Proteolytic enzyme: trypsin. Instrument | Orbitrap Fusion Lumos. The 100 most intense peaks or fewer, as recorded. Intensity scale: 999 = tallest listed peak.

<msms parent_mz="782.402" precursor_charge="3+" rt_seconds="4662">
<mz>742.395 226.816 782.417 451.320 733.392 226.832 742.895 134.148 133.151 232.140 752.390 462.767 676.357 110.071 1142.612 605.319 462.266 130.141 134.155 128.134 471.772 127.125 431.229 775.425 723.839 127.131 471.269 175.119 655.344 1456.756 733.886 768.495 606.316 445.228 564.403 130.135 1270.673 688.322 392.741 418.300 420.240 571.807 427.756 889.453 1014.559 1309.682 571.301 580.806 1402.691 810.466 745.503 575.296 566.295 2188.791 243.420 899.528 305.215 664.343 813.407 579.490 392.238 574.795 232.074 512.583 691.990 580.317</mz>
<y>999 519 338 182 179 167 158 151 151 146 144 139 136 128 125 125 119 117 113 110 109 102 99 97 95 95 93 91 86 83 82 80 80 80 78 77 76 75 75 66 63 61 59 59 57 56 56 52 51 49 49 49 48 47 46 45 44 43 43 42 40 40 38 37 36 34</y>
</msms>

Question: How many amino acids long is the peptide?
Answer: It contains 19 residues.

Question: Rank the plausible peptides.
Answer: (+304.21)-GENFHWQGDALVIGIGN(+0.98)GR
ID confidence: highly likely

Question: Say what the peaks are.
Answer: immonium H 110.071, tag reporter 127.125, tag reporter 127.131, tag reporter 128.134, tag reporter 130.135, tag reporter 130.141, tag reporter 133.151, tag reporter 134.148, tag reporter 134.155, y1+ 175.119, y2+ 232.140, tag ion 305.215, b5++ 445.228, y12++ 571.807, b3+ 605.319, b9++ 688.322, b10++ 723.839, b4+ 752.390, b5+ 889.453, y9+ 899.528, y12+ 1142.612, y13+ 1270.673, y14+ 1456.756

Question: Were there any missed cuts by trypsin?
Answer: None present.

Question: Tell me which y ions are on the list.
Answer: y1, y2, y9, y12, y13 and y14.

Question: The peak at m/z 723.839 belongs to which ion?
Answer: The ion observed at m/z 723.839 is b10++. It represents the first 10 residues (GENFHWQGDA), charge 2+.

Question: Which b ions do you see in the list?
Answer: b3, b4, b5, b9 and b10.